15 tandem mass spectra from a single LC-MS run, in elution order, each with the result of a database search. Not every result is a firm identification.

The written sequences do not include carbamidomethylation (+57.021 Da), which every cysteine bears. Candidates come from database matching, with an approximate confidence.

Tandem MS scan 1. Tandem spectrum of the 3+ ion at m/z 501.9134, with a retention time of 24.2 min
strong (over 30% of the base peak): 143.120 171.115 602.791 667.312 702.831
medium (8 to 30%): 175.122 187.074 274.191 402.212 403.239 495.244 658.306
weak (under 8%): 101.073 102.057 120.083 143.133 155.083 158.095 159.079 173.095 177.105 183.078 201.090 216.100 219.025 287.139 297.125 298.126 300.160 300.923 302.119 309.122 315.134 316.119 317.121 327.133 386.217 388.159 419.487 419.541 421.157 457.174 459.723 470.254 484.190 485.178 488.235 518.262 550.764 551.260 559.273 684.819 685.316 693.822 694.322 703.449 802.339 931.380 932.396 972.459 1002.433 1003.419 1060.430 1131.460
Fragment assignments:
ion	m/z
y1 +R	175.122
y2 +V	274.191
y3 +E	403.239
y4 +D	518.262
y6++ +RE	402.212
y7++ +D	459.723
y8++ +A	495.244
y9++ +Q	559.273
y10++ +S	602.791
y11++ +E	667.312
y12++ +A	702.831
b2 +VA	171.115
b3 +E	300.160
y1-NH3	158.095
y8-NH3	972.459
y9-NH3++	550.764
y11-H2O++	658.306
y12-H2O++	693.822
y12-NH3++	694.322
a2	143.120
internal-AD-CO	159.079
internal-AE-CO	173.095
internal-AE-H2O	183.078
internal-AD	187.074
internal-AE	201.090
internal-SQ	216.100
internal-SQA	287.139
internal-QAD	315.134
immonium Q	101.073
immonium E	102.057
y9-NH3++ isotope	551.260
Best hit: VAESQADREDEVR, probability 0.99
Modified residues: none | Explained intensity: 84% | Protein: Glycine--tRNA ligase beta subunit (glyS, A0A1D2LCX4) | Observed mass: 1502.718 Da

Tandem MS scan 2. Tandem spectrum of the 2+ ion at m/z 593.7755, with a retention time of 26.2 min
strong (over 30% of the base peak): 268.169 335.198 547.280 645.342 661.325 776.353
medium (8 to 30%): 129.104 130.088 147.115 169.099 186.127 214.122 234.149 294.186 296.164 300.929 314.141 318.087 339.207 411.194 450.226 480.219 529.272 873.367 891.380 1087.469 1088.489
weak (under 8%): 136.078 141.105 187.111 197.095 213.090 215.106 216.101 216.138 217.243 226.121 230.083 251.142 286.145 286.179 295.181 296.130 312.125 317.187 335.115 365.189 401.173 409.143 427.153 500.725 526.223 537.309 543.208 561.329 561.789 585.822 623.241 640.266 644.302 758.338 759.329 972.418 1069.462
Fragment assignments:
ion	m/z
y1 +K	147.115
y2 +S	234.149
y3 +T	335.198
y4 +D	450.226
y5 +P	547.280
y6 +N	661.325
y7 +D	776.353
y8 +D	891.380
y10 +N[Ammonia-loss]V	1087.469
b2 +VN[Ammonia-loss]	197.095
b3 +V	296.164
b4 +D	411.194
b5 +D	526.223
b6 +N	640.266
y1-H2O	129.104
y1-NH3	130.088
y2-H2O	216.138
y3-H2O	317.187
y5-H2O	529.272
y6-NH3	644.302
y7-H2O	758.338
y7-NH3	759.329
y8-H2O	873.367
y10-H2O	1069.462
b6-NH3	623.241
a2	169.099
a3	268.169
internal-VD-CO	187.111
internal-PD	213.090
internal-VD	215.106
internal-PDT-H2O	296.130
internal-N[Ammonia-loss]VD	312.125
internal-PDT	314.141
internal-PDTS	401.173
internal-N[Ammonia-loss]VDD	427.153
Best hit: VN[Ammonia-loss]VDDNPDTSK, probability 0.30
Observed mass: 1185.536 Da

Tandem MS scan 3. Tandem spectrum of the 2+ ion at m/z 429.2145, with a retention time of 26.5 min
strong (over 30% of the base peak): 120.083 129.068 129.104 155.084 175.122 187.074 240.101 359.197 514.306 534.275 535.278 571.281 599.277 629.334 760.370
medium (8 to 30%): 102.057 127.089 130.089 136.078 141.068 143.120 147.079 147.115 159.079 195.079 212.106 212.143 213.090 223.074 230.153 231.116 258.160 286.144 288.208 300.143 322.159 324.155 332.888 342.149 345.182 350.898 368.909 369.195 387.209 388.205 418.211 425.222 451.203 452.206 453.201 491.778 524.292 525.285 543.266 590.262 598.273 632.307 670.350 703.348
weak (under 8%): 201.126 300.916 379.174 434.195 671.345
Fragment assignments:
ion	m/z
y1 +K	147.115
y3 +PD	359.197
y5 +PD	571.281
y6 +V	670.350
b2 +GE	187.074
b3 +V	286.144
y1-H2O	129.104
y1-NH3	130.089
a2	159.079
immonium E	102.057
Best hit: GEVPDPDK via the M+1 peak, probability 0.90
Modified residues: none | Explained intensity: 25% | Observed mass: 856.414 Da (M+1 peak)

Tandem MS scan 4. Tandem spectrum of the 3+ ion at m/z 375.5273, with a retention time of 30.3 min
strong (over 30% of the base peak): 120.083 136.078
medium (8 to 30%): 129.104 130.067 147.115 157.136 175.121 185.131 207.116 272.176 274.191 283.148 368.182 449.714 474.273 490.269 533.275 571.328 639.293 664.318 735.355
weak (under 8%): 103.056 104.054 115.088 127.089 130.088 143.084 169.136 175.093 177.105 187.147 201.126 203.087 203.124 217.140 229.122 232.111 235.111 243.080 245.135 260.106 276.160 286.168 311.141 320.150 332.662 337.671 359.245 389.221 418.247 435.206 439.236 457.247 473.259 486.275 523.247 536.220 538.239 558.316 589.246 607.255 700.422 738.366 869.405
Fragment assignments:
ion	m/z
y1 +R	175.121
y4 +HD[Dehydrated]E	538.239
y5 +T	639.293
y5++	320.150
y6 +V	738.366
y7 +M	869.405
y7++	435.206
b2 +AA	143.084
y5-H2O++	311.141
a2	115.088
immonium M	104.054
Best hit: AAIMVTHD[Dehydrated]ER, probability 0.25; alternatively AAIMVTHDE[Dehydrated]R, probability 0.10; alternatively AAIMVT[Dehydrated]HDER, probability 0.05
The doubt is over which residue is modified.
Observed mass: 1123.560 Da

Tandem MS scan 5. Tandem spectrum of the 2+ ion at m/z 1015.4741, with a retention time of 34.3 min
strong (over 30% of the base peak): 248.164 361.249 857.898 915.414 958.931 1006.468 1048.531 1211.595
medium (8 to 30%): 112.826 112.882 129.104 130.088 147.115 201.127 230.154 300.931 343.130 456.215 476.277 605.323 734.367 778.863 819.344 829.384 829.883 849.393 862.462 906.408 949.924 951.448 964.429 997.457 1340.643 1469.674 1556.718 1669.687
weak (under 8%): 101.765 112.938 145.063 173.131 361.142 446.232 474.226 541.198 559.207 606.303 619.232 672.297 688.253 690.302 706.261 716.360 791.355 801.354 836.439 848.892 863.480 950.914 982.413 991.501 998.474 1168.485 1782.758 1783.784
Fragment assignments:
ion	m/z
y1 +K	147.115
y2 +T	248.164
y3 +L	361.249
y4 +D	476.277
y5 +E	605.323
y6 +E	734.367
y7 +K	862.462
y8 +E	991.501
y9 +G	1048.531
y10 +Y	1211.595
y10++	606.303
y11 +E	1340.643
y12 +E	1469.674
y13 +S	1556.718
y13++	778.863
y14++ +T	829.384
y15++ +G	857.898
y16++ +N[Deamidated]	915.414
y17++ +S	958.931
b2 +IS	201.127
b5 +N[Deamidated]GT	474.226
b7 +SE	690.302
b8 +E	819.344
b9 +Y	982.413
b11 +GE	1168.485
b15	1669.687
y1-H2O	129.104
y1-NH3	130.088
y2-H2O	230.154
y6-H2O	716.360
y15-H2O++	848.892
y15-NH3++	849.393
y16-H2O++	906.408
y17-H2O++	949.924
b5-H2O	456.215
b7-H2O	672.297
a2	173.131
a5	446.232
a8	791.355
precursor-H2O++	1006.468
internal-SN[Deamidated]GT	361.142
y14++ isotope	829.883
Best hit: ISN[Deamidated]GTSEEYGEKEEDLTK, probability 0.99
Modified residues: deamidation on N3 | Explained intensity: 84% | Protein: Bacteriocin transport accessory protein (BTBSAS_310005, A0A2X0S3K6) | Observed mass: 2028.934 Da

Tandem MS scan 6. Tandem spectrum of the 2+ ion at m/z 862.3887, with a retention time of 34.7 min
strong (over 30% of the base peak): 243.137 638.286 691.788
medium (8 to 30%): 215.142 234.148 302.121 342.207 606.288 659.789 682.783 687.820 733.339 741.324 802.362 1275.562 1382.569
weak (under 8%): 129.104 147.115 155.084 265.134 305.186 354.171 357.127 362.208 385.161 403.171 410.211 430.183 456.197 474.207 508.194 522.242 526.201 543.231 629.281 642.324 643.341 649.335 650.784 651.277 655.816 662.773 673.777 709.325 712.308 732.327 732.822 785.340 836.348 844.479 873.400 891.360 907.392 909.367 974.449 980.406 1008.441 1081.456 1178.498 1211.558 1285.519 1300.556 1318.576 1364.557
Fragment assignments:
ion	m/z
y1 +K	147.115
y2 +S	234.148
y3 +A	305.186
y4 +G	362.208
y5 +C	522.242
y8 +CP[Oxidation]N	909.367
y9 +A	980.406
y10 +T	1081.456
y12 +GM[Oxidation]	1285.519
y13 +P	1382.569
y13++	691.788
y14++ +V	741.324
b2 +LE	243.137
b3 +V	342.207
y1-H2O	129.104
y8-H2O	891.360
y13-CH4SO	1318.576
y13-H2O	1364.557
y13-CH4SO++	659.789
y13-H2O++	682.783
y14-CH4SO++	709.325
a2	215.142
internal-PG	155.084
internal-PGM[Oxidation]	302.121
internal-PGM[Oxidation]T	403.171
internal-PGM[Oxidation]TA	474.207
Best hit: LEVPGM[Oxidation]TACP[Oxidation]NCGASK, probability 0.70
Observed mass: 1722.763 Da

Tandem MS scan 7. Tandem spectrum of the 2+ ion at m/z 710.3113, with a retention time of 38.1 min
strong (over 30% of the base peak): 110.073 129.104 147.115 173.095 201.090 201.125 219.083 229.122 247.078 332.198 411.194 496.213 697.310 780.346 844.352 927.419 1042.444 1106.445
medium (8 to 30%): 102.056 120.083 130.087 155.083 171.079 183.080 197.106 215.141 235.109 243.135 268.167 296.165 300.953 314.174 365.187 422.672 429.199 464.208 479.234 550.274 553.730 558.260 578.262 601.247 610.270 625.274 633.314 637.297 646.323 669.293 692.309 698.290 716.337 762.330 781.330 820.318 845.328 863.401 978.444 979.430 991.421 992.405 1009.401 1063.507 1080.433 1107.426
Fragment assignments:
ion	m/z
y1 +K	147.115
y3 +GQ	332.198
y4 +M[Oxidation]	479.234
y5 +A	550.274
y7 +M[Dioxidation]M	844.352
y7++	422.672
y8 +F	991.421
y8++	496.213
y9 +D	1106.445
y9++	553.730
y10++ +L	610.270
b2 +EA	201.090
b3 +L	314.174
b4 +D	429.199
y1-H2O	129.104
y1-NH3	130.087
y7-CH4SO	780.346
y8-CH4SO	927.419
y9-CH4SO	1042.444
b2-H2O	183.080
b3-H2O	296.165
b4-H2O	411.194
b5-H2O	558.260
a1	102.056
a2	173.095
internal-LD-CO	201.125
internal-AM[Oxidation]	219.083
internal-LD	229.122
immonium F	120.083
Best hit: EALDFM[Dioxidation]MAM[Oxidation]GQK, probability 0.55; alternatively EALDFMM[Dioxidation]AM[Oxidation]GQK, probability 0.30
The doubt is over which residue is modified.
Observed mass: 1418.608 Da

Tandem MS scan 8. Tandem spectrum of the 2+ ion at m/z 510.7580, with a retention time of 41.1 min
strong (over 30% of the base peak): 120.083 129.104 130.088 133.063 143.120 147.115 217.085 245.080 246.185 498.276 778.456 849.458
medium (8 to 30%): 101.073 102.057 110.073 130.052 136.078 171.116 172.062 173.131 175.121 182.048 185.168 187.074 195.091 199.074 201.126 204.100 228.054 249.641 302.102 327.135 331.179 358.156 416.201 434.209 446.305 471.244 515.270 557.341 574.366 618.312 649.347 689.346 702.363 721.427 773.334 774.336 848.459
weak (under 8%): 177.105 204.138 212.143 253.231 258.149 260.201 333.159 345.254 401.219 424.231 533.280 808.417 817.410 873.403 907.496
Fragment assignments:
ion	m/z
y1 +N	133.063
y2 +A	204.100
b2 +GH	195.091
b3 +Y	358.156
b4 +L	471.244
b5 +F	618.312
b6 +A	689.346
b7 +Q	817.410
y2-NH3	187.074
immonium Q	101.073
immonium H	110.073
immonium F	120.083
immonium Y	136.078
Best hit: GHYLFAQAN, probability 0.90
Modified residues: none | Explained intensity: 19% | Protein: Fatty acid biosynthesis transcriptional regulator (fapR, A0A1D2LRS4) | Observed mass: 1019.501 Da

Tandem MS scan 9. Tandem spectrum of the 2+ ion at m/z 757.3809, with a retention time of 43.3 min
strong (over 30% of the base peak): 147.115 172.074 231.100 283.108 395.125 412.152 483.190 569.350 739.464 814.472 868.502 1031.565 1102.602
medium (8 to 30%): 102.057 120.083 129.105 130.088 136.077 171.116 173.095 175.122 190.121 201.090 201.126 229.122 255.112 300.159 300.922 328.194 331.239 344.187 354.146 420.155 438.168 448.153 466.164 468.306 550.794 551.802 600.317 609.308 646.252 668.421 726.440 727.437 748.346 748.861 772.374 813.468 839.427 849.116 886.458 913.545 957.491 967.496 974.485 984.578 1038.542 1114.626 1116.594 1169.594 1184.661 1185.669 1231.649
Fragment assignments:
ion	m/z
y1 +K	147.115
y3 +AL	331.239
y5 +TH	569.350
y6 +V	668.421
y7 +A	739.464
y8 +E	868.502
y9 +Y	1031.565
y10 +A	1102.602
y10++	551.802
y11 +E	1231.649
b3 +D[Dehydrated]GQ	283.108
b4 +E	412.152
b5 +A	483.190
b6 +Y	646.252
y1-H2O	129.105
y1-NH3	130.088
b4-NH3	395.125
b5-NH3	466.164
a3	255.112
precursor-NH3++	748.861
internal-AV	171.116
internal-EA-CO	173.095
internal-EA	201.090
internal-VT	201.126
internal-EAV	300.159
immonium E	102.057
immonium Y	136.077
Best hit: D[Dehydrated]GQEAYEAVTHALK, probability 0.85
Modified residues: dehydration on D1 | Explained intensity: 58% | Observed mass: 1512.747 Da

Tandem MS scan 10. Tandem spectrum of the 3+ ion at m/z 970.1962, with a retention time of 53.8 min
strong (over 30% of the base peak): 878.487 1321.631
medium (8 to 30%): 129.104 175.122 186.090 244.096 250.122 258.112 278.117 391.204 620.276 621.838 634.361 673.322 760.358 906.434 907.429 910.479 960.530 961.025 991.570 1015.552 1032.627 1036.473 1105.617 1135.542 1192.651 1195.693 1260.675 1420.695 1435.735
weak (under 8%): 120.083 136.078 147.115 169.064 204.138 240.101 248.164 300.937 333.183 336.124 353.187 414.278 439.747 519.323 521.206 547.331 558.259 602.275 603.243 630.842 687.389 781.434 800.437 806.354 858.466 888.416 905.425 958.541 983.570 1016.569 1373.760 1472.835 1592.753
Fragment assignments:
ion	m/z
y1 +R	175.122
y5	547.331
y6 +S	634.361
y7 +F	781.434
y8 +P	878.487
y8++	439.747
y9 +L	991.570
y10 +N	1105.617
y11 +S	1192.651
y13 +NE	1435.735
b2 +NY	278.117
b3 +I	391.204
b9	958.541
b13	1260.675
b13++	630.842
b14 +L	1373.760
b14++	687.389
b15 +V	1472.835
b17++ +NE	858.466
b20++ +SNL	1015.552
b13-H2O++	621.838
a2	250.122
internal-NE	244.096
immonium F	120.083
immonium Y	136.078
Best hit: NYIGTAKPIGSSALVNESNLPFSSATIR via the M+1 peak, probability 0.99
Modified residues: none | Explained intensity: 43% | Protein: Heat-inducible transcription repressor HrcA (hrcA, A0A1D2JWR9) | Observed mass: 2907.567 Da (M+1 peak)

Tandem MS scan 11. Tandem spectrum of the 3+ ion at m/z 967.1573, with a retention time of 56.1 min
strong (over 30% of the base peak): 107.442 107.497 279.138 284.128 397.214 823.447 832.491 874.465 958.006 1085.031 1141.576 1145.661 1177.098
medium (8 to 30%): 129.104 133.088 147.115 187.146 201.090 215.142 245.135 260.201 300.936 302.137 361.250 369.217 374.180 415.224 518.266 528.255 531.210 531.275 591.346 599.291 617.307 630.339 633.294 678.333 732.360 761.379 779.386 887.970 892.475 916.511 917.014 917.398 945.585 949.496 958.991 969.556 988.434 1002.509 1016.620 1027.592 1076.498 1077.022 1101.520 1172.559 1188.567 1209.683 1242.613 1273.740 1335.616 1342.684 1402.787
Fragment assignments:
ion	m/z
y1 +K	147.115
y4 +EQN	518.266
y5 +D	633.294
y6 +V	732.360
y9 +GNV	1002.509
y11 +GE	1188.567
y20++	1085.031
y21++ +L	1141.576
y22++ +A	1177.098
y23++ +M	1242.613
b2 +EA	201.090
b3 +T	302.137
b4 +L	415.224
b6 +MA	617.307
y1-H2O	129.104
b3-H2O	284.128
b4-H2O	397.214
b5-H2O	528.255
b6-H2O	599.291
internal-ALPS	369.217
Best hit: EATLMALPSQLHGDVFGEGNVVDEQNK via the M+1 peak, probability 0.90
Modified residues: none | Explained intensity: 38% | Observed mass: 2898.450 Da (M+1 peak)

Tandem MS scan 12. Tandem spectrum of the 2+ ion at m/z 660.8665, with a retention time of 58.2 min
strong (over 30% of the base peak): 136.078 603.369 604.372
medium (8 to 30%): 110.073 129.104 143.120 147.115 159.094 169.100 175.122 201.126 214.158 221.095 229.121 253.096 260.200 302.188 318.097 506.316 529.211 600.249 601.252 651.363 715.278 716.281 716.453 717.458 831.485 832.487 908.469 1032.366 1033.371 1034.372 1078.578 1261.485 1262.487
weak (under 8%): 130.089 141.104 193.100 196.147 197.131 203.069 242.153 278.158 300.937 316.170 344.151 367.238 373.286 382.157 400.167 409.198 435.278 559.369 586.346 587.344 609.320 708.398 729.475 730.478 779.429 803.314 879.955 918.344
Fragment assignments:
ion	m/z
y1 +K	147.115
y2 +M	278.158
y3 +M	409.198
y5 +SL	609.320
y6 +V	708.398
y7 +A	779.429
y8 +E	908.469
y10 +GI	1078.578
b2 +QL	242.153
y1-H2O	129.104
y1-NH3	130.089
a2	214.158
precursor-H2O++	651.363
Best hit: QLGIEAVSLMMK via the M+1 peak, probability 0.90
Modified residues: none | Explained intensity: 13% | Protein: LacI family transcriptional regulator (BTBSAS_20211, A0A1D2KQB7) | Observed mass: 1319.718 Da (M+1 peak)

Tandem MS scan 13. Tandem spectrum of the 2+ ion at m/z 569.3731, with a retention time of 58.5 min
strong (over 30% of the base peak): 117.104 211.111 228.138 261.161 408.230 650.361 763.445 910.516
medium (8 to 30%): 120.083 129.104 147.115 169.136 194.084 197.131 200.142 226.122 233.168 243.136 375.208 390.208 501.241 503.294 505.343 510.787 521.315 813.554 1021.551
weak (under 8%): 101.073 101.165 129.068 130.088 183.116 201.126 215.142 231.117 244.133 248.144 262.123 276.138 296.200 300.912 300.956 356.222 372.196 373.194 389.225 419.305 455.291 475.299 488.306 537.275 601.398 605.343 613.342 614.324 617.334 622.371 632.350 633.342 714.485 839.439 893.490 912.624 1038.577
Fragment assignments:
ion	m/z
y1 +K	147.115
y5	601.398
y6 +I	714.485
y7 +V	813.554
y8 +V	912.624
y9++ +P	505.343
b2 +GA	129.068
b3 +P	226.122
y1-H2O	129.104
y1-NH3	130.088
a2	101.073
Best hit: GAPVVIIELVK, probability 0.90
Modified residues: none | Explained intensity: 11% | Protein: Large ribosomal subunit protein bL17 (rplQ, A0A1D2LJE7) | Observed mass: 1136.732 Da

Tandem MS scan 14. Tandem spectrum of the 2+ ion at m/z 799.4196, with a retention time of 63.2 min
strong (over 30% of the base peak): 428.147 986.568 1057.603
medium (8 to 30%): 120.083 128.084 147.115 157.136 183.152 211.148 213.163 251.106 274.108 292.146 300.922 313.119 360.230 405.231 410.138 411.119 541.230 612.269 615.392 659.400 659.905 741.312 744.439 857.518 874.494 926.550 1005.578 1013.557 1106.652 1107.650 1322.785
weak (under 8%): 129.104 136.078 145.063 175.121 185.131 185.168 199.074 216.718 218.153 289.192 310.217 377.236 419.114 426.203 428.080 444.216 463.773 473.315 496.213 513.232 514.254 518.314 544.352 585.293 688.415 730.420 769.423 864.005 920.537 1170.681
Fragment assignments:
ion	m/z
y1 +K	147.115
y2 +A	218.153
y3 +A	289.192
y4 +A	360.230
y5 +I	473.315
y6 +A	544.352
y7 +A	615.392
y8 +E	744.439
y9 +I	857.518
y10 +E	986.568
y11 +A	1057.603
y12 +L	1170.681
b2 +[Delta:H(2)C(2)]-DG	199.074
b3 +N	313.119
b4 +D	428.147
b5 +L	541.230
b6 +A	612.269
b7 +E	741.312
y1-H2O	129.104
b4-H2O	410.138
b4-NH3	411.119
internal-LA-CO	157.136
internal-LA	185.131
Best hit: [Delta:H(2)C(2)]-DGNDLAEIEAAIAAAK, probability 0.85
Modified residues: an acetaldehyde adduct on the N-terminus | Explained intensity: 52% | Protein: Transketolase (tkt, A0A1D2K664) | Observed mass: 1596.825 Da

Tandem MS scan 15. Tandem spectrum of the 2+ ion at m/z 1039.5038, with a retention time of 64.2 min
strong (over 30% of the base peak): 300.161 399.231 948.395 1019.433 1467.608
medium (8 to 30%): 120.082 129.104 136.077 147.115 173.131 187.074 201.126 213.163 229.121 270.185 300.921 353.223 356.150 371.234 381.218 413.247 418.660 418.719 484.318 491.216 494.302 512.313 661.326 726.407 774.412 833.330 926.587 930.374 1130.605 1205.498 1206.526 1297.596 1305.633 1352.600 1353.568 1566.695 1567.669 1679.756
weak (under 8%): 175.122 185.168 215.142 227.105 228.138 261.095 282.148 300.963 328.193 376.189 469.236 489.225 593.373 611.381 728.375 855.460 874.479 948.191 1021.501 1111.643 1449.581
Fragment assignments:
ion	m/z
y1 +R	175.122
y4 +GPC	489.225
y7 +PW[Oxidation]C	948.395
y8 +A	1019.433
y9 +W	1205.498
y10 +F	1352.600
y11 +D	1467.608
y12 +V	1566.695
y13 +L	1679.756
b2 +EG	187.074
b3 +L	300.161
b4 +V	399.231
b5 +L	512.313
b6 +V	611.381
b7 +D	726.407
b10 +FWA	1130.605
y11-H2O	1449.581
b3-H2O	282.148
b4-H2O	381.218
b5-H2O	494.302
b6-H2O	593.373
b8-H2O	855.460
a4	371.234
a5	484.318
internal-LV-CO	185.168
internal-LV	213.163
internal-GLV	270.185
internal-LVD	328.193
immonium F	120.082
Best hit: EGLVLVDFWAPW[Oxidation]CGPCR, probability 0.70
Observed mass: 2076.993 Da

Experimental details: Recorded for this sample: material: bacterial cells; medium: meat simulation medium; time: exponential growth phase. Protein digestion was performed with trypsin. Fragmentation: HCD; instrument: Q Exactive HF-X.